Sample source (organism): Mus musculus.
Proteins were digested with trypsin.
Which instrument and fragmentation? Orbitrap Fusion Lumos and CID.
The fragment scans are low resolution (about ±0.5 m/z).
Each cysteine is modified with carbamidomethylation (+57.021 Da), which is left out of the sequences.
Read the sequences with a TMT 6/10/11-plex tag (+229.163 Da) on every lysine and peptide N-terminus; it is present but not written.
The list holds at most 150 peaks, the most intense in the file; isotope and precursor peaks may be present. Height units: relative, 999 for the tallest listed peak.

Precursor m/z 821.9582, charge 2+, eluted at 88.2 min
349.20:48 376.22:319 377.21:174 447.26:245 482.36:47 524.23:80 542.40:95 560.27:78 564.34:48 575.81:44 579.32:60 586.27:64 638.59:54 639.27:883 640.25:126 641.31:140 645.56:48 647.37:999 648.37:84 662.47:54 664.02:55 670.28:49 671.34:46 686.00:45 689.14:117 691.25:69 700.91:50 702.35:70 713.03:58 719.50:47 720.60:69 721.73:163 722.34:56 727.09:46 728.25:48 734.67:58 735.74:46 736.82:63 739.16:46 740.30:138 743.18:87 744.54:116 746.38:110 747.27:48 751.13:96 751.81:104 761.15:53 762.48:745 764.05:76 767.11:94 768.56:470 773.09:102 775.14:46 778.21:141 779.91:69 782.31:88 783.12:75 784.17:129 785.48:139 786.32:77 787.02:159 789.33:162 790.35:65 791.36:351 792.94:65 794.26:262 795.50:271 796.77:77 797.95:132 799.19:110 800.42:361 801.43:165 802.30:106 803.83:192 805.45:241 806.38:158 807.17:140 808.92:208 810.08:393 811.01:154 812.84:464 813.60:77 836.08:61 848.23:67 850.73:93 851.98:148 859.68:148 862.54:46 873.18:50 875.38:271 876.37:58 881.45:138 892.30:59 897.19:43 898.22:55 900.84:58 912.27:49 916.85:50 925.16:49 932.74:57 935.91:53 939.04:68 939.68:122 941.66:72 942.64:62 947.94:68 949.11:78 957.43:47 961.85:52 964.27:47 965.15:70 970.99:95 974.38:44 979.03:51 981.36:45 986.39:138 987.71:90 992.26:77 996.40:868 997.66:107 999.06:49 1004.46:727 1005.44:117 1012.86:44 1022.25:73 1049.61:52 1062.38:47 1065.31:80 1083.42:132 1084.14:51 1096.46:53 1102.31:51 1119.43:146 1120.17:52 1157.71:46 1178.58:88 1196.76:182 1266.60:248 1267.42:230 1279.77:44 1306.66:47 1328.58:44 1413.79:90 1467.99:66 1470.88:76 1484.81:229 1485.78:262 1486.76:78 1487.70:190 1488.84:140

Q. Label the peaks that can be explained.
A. 376.22 (y(1)); 447.26 (y(2)); 647.37 (y(4)); 762.48 (y(5)); 875.38 (y(6)); 1004.46 (y(7)); 1119.43 (y(8)); 1266.60 (y(9)); 377.21 (b(1)); 524.23 (b(2)); 639.27 (b(3)); 881.45 (b(5)); 996.40 (b(6)); 1083.42 (b(7)); 542.40 (y(3)-H2O); 1178.58 (b(8)-H2O); 349.20 (a(1)); 740.30 (a(4)); 812.84 (precursor-H2O(2+)); 640.25 (b(3) isotope); 648.37 (y(4) isotope); 876.37 (y(6) isotope); 1005.44 (y(7) isotope); 1267.42 (y(9) isotope)

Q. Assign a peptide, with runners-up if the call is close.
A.
- FFDELDSIAK: 99%

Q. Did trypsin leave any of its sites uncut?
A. None were missed.

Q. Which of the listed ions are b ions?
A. b1, b2, b3, b5, b6 and b7.

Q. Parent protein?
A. Transitional endoplasmic reticulum ATPase (Vcp, Q01853), residues 575 to 584.